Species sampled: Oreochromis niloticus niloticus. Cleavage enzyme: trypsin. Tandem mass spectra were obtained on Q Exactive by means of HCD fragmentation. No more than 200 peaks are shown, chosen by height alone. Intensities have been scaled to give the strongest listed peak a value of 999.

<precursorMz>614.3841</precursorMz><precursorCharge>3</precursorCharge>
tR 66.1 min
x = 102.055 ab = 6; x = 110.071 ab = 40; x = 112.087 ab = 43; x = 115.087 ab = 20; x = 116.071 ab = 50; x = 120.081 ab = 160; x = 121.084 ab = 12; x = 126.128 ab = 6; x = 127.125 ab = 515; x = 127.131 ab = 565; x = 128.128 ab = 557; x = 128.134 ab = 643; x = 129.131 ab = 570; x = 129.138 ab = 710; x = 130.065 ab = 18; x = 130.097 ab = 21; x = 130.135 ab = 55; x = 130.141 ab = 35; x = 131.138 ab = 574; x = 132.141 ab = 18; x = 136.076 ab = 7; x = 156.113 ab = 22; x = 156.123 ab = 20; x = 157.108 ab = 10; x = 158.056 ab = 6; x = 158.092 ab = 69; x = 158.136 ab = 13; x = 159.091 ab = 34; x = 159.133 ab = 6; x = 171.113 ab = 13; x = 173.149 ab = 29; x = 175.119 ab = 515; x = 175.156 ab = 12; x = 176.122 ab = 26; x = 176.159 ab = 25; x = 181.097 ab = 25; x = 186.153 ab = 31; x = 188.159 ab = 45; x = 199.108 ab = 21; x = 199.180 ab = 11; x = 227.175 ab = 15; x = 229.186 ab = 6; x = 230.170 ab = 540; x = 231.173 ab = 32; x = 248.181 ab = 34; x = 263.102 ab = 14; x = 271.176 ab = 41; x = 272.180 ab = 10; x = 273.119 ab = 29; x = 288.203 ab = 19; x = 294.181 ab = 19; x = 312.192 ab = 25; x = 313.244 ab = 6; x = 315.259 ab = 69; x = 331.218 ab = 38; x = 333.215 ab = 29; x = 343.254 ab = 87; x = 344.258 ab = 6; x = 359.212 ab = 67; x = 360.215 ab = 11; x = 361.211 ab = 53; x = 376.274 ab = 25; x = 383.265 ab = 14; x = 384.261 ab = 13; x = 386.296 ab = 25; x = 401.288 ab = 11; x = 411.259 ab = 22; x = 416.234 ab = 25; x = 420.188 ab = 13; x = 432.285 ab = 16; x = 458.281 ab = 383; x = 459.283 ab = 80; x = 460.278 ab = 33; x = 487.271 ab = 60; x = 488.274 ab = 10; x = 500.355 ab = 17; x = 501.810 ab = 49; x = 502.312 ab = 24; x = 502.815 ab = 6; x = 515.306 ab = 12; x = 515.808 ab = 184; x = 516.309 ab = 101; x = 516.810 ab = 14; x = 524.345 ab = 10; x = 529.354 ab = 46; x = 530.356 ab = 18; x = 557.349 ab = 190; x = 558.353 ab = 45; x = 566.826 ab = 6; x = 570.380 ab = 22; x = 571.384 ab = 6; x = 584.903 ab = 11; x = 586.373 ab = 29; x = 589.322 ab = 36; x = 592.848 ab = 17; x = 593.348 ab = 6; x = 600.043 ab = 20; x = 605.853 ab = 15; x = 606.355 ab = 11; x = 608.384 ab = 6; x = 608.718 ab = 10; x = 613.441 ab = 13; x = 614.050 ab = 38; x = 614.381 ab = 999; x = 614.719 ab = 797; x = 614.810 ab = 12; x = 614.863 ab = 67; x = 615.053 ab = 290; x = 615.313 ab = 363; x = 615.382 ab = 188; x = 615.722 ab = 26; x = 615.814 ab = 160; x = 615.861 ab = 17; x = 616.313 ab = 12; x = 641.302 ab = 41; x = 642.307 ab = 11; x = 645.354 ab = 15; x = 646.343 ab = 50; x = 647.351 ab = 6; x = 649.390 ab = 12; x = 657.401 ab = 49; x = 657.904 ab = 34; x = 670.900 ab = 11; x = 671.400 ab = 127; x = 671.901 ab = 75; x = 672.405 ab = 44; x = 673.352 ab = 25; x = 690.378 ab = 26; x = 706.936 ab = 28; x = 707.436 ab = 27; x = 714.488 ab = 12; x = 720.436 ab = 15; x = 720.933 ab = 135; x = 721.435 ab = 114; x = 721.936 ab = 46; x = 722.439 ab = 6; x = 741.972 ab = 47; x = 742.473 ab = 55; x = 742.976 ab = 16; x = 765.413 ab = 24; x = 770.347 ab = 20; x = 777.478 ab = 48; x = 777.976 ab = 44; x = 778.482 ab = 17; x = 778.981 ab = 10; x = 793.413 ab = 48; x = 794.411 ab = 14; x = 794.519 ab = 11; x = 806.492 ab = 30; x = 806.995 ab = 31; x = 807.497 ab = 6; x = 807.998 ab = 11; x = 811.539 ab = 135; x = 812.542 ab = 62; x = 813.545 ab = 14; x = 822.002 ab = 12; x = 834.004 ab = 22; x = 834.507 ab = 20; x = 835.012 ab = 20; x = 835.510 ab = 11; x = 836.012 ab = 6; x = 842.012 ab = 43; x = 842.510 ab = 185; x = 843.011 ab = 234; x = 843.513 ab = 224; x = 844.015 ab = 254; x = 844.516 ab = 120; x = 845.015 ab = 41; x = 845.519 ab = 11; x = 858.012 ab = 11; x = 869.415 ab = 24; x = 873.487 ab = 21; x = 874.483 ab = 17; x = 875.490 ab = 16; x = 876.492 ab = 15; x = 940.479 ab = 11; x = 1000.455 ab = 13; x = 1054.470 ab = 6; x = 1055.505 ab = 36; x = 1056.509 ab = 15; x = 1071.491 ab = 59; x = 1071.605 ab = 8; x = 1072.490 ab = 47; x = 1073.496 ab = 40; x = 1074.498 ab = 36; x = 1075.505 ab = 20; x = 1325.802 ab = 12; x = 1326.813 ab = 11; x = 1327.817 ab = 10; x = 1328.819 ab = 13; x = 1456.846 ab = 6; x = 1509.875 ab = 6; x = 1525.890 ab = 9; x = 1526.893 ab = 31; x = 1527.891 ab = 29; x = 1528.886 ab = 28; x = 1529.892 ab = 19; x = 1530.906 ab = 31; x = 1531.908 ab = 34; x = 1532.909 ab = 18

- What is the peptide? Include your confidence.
  (+229.16)-EGAWK(+229.16)PTLVILR 99%

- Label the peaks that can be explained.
  E immonium 102.055; R-17 immonium 112.087; reporter 126.128; reporter 127.125; reporter 127.131; reporter 128.128; reporter 128.134; reporter 129.131; reporter 129.138; reporter 130.135; reporter 130.141; reporter 131.138; reporter isotope 132.141; y1-18 157.108; y1-17 158.092; W immonium 159.091; y1 175.119; y1 isotope 176.122; cleaved tag 230.170; cleaved tag isotope 231.173; y2-17 271.176; y2-17 isotope 272.180; y2 288.203; int. PTL-18 294.181; int. PTL 312.192; a1 331.218; b1 359.212; b1 isotope 360.215; y3-17 384.261; y3 401.288; int. PTLV 411.259; b2 416.234; b3 487.271; b3 isotope 488.274; y4 500.355; b5(2+) 515.808; b5(2+) isotope 516.309; b5(2+) 2nd isotope 516.810; int. PTLVI 524.345; y8(2+) 584.903; b7-18(2+) 605.853; b7-18(2+) isotope 606.355; prec-18(3+) 608.384; prec-18(3+) isotope 608.718; prec(3+) 614.381; prec(3+) isotope 614.719; prec(3+) 2nd isotope 615.053; int. AWK(+229.16) 615.382; a4 645.354; b8(2+) 671.400; b8(2+) isotope 671.901; int. GAWK(+229.16) 672.405; b4 673.352; y6 714.488; b9(2+) 720.933; b9(2+) isotope 721.435; b9(2+) 2nd isotope 721.936; b9(2+) 3rd isotope 722.439; y11(2+) 741.972; y11(2+) isotope 742.473; y11(2+) 2nd isotope 742.976; b10(2+) 777.478; b10(2+) isotope 777.976; b10(2+) 2nd isotope 778.482; b10(2+) 3rd isotope 778.981; y7-17 794.519; y7 811.539; y7 isotope 812.542; y7 2nd isotope 813.545
Probably co-isolated: (+229.16)-MVEGFFDR, charge 2, m/z 615.31; its peaks: b2 460.278; b3 589.322; y5 641.302; b4 646.343; y6 770.347; b5 793.413; y7 869.415; b6 940.479; b7 1055.505